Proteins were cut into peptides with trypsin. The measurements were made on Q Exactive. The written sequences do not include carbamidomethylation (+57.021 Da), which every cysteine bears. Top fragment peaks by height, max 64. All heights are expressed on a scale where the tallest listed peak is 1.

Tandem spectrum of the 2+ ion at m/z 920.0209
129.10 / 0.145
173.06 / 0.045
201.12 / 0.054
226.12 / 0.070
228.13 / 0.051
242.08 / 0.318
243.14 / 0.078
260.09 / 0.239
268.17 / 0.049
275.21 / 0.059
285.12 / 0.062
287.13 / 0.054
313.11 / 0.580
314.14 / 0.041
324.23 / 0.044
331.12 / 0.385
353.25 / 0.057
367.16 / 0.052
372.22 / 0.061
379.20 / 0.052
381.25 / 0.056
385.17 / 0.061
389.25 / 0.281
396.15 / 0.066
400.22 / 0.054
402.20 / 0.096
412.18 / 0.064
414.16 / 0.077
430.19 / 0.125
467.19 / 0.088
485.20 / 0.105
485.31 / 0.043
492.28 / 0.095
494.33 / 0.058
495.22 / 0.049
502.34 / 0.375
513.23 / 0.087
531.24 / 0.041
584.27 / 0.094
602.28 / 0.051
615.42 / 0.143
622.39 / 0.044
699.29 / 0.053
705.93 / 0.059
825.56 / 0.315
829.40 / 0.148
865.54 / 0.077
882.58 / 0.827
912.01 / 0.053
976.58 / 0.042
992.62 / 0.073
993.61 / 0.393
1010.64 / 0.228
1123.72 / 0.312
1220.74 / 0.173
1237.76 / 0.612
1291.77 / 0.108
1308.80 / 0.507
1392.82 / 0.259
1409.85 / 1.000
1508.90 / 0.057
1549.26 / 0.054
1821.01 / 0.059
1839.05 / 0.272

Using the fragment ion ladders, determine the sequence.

Precursor m/z = 920.0209, charge = 2+, neutral mass = 1838.027 Da.

In the y series, reading runs from the C-terminus and begins at water plus a proton (19.018):
y2 275.21: +256.19 = tentatively K + K
y3 389.25: +114.04 = N
y4 502.34: +113.09 = L/I
y5 615.42: +113.08 = L/I
y7 825.56: +210.14 = tentatively L/I + P, order unknown
y8 882.58: +57.02 = G
y9 1010.64: +128.06 = Q
y10 1123.72: +113.08 = L/I
y11 1237.76: +114.04 = N
y12 1308.80: +71.04 = A
y13 1409.85: +101.05 = T
Delta mass, final y ion to intact peptide (MH+): 429.18 = unidentified residues

Start at 1.007 (a proton) and follow the b series from the N-terminus:
b2 173.06: +172.05 = tentatively D + G, order unknown
b3 260.09: +87.03 = S
b4 331.12: +71.03 = A
b5 430.19: +99.07 = V
b6 531.24: +101.05 = T
b7 602.28: +71.04 = A
b9 829.40: +227.12 = tentatively A + R, or L/I + N, or Q + V, order unknown

Reading, N- to C-terminus: {172.05}SAVTANLQG{210.14}LLN{256.19} (unresolved stretches are given as masses). Leu and Ile weigh the same, so both are written L.

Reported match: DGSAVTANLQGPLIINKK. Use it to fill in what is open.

DG weighs 172.048, for the gap of 172.05.
PL weighs 210.137, for the gap of 210.14.
KK weighs 256.190, for the gap of 256.19.
Its calculated mass is 1838.026 Da, and the precursor gives 1838.027.

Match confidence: 99%
Fragment annotation: 129.10 y1-H2O, 173.06 b2, 201.12 VT internal, 228.13 NL internal, 242.08 b3-H2O, 243.14 NK internal, 260.09 b3, 268.17 GPL internal, 275.21 y2, 287.13 TAN internal, 313.11 b4-H2O, 324.23 PLI internal, 331.12 b4, 372.22 y3-NH3, 381.25 GPLI internal, 389.25 y3, 400.22 TANL internal, 402.20 a5, 412.18 b5-H2O, 430.19 b5, 485.31 y4-NH3, 502.34 y4, 513.23 b6-H2O, 531.24 b6, 584.27 b7-H2O, 602.28 b7, 615.42 y5, 699.29 b8-NH3, 825.56 y7, 829.40 b9, 882.58 y8, 993.61 y9-NH3, 1010.64 y9, 1123.72 y10, 1220.74 y11-NH3, 1237.76 y11, 1291.77 y12-NH3, 1308.80 y12, 1392.82 y13-NH3, 1409.85 y13, 1839.05 parent